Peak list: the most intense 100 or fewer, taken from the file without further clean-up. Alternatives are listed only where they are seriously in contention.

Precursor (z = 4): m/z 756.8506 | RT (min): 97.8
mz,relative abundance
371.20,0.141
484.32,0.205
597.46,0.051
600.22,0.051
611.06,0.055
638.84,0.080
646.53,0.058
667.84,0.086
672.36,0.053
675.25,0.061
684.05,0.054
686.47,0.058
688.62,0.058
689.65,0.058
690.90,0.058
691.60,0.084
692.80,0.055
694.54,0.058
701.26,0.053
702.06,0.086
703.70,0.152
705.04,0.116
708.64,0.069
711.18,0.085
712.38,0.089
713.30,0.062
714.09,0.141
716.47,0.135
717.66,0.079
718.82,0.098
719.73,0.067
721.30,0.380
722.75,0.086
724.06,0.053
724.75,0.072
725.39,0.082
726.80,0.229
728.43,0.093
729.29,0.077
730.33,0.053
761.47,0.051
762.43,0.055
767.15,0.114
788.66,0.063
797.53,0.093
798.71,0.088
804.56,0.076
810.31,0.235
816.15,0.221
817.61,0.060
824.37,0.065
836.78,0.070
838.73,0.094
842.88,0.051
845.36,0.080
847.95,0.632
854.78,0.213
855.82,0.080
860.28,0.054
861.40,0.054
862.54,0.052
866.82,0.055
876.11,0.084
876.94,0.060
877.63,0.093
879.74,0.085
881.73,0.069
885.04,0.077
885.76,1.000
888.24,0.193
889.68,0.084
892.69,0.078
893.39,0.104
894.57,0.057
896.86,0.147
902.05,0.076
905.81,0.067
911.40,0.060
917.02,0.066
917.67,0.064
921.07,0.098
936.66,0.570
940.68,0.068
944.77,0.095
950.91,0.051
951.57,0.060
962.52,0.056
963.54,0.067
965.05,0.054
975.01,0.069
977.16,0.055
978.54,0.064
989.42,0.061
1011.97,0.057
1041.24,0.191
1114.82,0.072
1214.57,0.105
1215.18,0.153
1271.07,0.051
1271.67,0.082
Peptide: ASAWGSHNC[Carbamidomethyl]GHGEDAGVVC[Carbamidomethyl]AGFAELLPVR
Confidence: 90%
Modifications: carbamidomethylation on C9 and carbamidomethylation on C19
Calculated monoisotopic mass: 3023.3767 Da
Mass error: -1.1 ppm
Explained intensity: 22%
Cleavages seen: 7 of 28
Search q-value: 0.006
Precursor neutral mass: 3023.373 Da
Explained peaks:
885.76: b26+++
810.31: b24+++
484.32: y4
1041.24: b21++
896.86: b18++
371.20: y3
1214.57: b24++ or y11-H2O
944.77: y8
797.53: y7
902.05: y17++
597.46: y5

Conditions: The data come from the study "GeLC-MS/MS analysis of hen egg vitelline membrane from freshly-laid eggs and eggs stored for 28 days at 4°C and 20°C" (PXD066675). This sample is of Gallus gallus origin. Conditions of this sample: strain: Lohmann Tradition laying hens; material: egg vitelline membrane; time: 28 days storage; treatment: storage at 4 °C. Digestion of the proteins employed trypsin. The mass spectrometer used for acquisition was LTQ Orbitrap Velos. The fragment scans are low resolution (about ±0.5 m/z).